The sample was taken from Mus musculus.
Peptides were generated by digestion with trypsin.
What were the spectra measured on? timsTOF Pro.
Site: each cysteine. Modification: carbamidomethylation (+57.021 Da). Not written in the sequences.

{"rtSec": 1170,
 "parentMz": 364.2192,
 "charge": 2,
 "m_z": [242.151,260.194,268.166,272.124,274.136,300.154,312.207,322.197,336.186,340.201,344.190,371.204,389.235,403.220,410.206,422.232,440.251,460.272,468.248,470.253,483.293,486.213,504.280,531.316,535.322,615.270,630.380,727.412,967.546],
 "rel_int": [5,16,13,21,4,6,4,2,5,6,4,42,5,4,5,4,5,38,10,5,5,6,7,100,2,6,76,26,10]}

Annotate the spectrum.
242.151 internal-VAA, 260.194 y2, 268.166 b3, 272.124 internal-AAE, 389.235 y3, 440.251 a5, 460.272 y4, 468.248 b5, 531.316 y5, 630.380 y6

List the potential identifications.
PVAAELK (prob. 0.99)

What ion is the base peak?
m/z 531.316, ion y5, the last 5 residues (AAELK), charge 1+.

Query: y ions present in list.
y2, y3, y4, y5 and y6.

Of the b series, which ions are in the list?
b3 and b5.

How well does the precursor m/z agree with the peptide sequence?
The error is -5.1 ppm relative to the theoretical m/z of 364.2211.